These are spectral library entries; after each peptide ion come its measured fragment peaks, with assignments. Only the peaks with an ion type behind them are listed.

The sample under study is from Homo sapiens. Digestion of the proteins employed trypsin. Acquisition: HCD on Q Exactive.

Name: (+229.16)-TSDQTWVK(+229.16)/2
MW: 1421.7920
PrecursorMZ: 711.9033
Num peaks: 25
159.092 6 immonium W
230.170 100 cleaved tag
303.223 11 a(1)
331.218 25 b(1)
376.275 74 y(1)
418.249 12 b(2)
475.344 33 y(2)
533.277 79 b(3)
633.342 5 a(4)
661.335 23 b(4)
661.420 21 y(3)
702.898 8 parent-H2O++
703.396 9 parent-NH3++
734.388 11 a(5)
744.374 10 b(5)-H2O
762.383 38 b(5)
762.470 15 y(4)
872.521 6 y(5)-H2O
873.504 8 y(5)-NH3
890.532 19 y(5)
920.467 17 a(6)
948.462 31 b(6)
1005.557 8 y(6)
1047.532 18 b(7)
1092.589 12 y(7)
Conf.: 99%

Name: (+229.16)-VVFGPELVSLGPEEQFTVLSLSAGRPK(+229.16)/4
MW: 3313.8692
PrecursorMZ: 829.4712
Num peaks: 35
155.081 8 int GP
199.108 11 int PE-CO
227.103 26 int PE
230.170 13 cleaved tag
282.181 7 y(6)+++
284.124 12 int GPE
329.239 14 b(1)
356.144 11 int PEE
428.307 27 b(2)
473.328 17 y(2)
484.204 8 int PEEQ
522.822 6 y(8)++
575.375 25 b(3)
579.368 8 y(9)++
628.898 8 y(10)++
632.396 54 b(4)
679.422 14 y(11)++
752.956 17 y(12)++
757.489 6 y(5)
816.985 10 y(13)++
844.520 14 y(6)
858.492 100 b(6)
881.506 12 y(14)++
943.581 7 a(7)
957.604 8 y(7)
971.576 31 b(7)
994.554 22 y(16)++
1023.065 20 y(17)++
1044.636 26 y(8)
1070.645 9 b(8)
1139.664 16 b(9)-H2O
1157.719 32 y(9)
1256.788 14 y(10)
1357.836 19 y(11)
1504.901 11 y(12)
Conf.: 99%

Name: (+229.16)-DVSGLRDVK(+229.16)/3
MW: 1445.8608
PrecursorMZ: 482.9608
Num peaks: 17
230.170 100 cleaved tag
345.197 37 b(1)
376.276 69 y(1)
416.270 16 a(2)
444.266 31 b(2)
475.345 43 y(2)
476.956 9 parent-H2O+++
486.768 38 b(7)++
502.309 14 y(7)++
513.286 8 b(3)-H2O
531.297 14 b(3)
551.842 57 y(8)++
588.319 82 b(4)
590.372 47 y(3)
701.404 20 b(5)
729.446 19 y(4)-NH3
955.506 17 b(7)-NH3
Conf.: 99%

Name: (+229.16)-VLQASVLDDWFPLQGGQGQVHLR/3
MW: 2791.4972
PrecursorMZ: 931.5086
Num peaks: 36
120.081 19 immonium F
159.092 97 immonium W
175.119 15 y(1)
183.150 29 int PL-CO
211.145 13 int PL
230.171 19 cleaved tag
288.204 9 y(2)
301.244 10 a(1)
329.239 24 b(1)
339.204 13 int PLQ
344.146 13 int LDD
425.263 18 y(3)
442.324 26 b(2)
524.332 9 y(4)
570.382 40 b(3)
641.420 33 b(4)
709.410 15 y(6)
710.444 27 b(5)-H2O
728.452 53 b(5)
799.526 9 a(6)
809.510 20 b(6)-H2O
827.521 46 b(6)
894.492 12 y(8)
934.488 7 y(9)-NH3
940.605 17 b(7)
951.514 55 y(9)
1055.633 17 b(8)
1062.548 15 y(10)-NH3
1079.572 28 y(10)
1170.659 93 b(9)
1192.657 16 y(11)
1272.686 13 y(12)-NH3
1289.709 100 y(12)
1328.743 8 a(10)
1356.739 11 b(10)
1436.775 9 y(13)
Conf.: 99%

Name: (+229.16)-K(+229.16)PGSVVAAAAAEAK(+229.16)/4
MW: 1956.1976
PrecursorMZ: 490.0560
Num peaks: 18
143.081 3 int AA
155.081 6 int PG
173.092 7 int AE-CO
201.087 6 int AE
230.170 41 cleaved tag
376.275 53 y(1)
414.771 10 b(4)++
447.313 51 y(2)
464.305 41 b(5)++
513.839 65 b(6)++
549.358 100 b(7)++
558.346 9 y(3)-H2O
576.355 25 y(3)
584.876 88 b(8)++
587.429 8 b(1)
620.395 35 b(9)++
647.391 14 y(4)
655.909 6 b(10)++
Conf.: 99%